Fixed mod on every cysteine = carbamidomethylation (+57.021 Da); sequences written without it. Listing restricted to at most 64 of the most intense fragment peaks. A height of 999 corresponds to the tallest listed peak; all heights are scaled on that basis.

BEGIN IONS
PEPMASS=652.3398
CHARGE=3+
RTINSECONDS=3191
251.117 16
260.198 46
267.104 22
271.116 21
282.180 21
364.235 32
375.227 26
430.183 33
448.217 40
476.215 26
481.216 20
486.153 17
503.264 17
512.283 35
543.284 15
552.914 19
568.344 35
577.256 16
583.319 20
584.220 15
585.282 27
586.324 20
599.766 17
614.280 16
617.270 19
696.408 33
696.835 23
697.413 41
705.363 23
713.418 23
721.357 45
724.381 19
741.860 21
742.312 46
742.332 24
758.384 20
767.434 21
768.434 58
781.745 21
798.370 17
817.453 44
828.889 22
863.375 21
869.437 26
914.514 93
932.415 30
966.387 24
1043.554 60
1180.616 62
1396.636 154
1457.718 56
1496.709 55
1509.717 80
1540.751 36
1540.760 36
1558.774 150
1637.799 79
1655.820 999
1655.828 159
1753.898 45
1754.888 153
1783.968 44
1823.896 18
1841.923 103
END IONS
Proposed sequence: LSVPTNYHEFALAHDIK (0.50); LSVPTNYHEFALAHDLK (0.50)
The sequence fits with Ile and with Leu.
Fragment annotation for the leading candidate:
260.198  y2
375.227  y3
512.283  y4
583.319  y5
696.408  y6
767.434  y7
914.514  y8
1043.554  y9
1180.616  y10
1457.718  y12
1558.774  y13
1655.820  y14
1754.888  y15
1841.923  y16
1540.751  y13-18
1637.799  y14-18
869.437  y15-17^2+
1823.896  y16-18
282.180  b3-18
758.384  b7-17
448.217  b8-17^2+
476.215  internal-PTNY
742.312  internal-PTNYHE

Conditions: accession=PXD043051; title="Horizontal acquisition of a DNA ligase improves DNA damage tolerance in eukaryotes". This one is from Adineta vaga. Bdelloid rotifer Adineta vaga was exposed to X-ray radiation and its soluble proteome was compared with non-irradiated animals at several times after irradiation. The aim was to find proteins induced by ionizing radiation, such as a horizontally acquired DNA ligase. Sample details: material: whole animal soluble protein extract. Peptides were produced with trypsin as the protease. Tandem mass spectra were obtained on timsTOF Pro.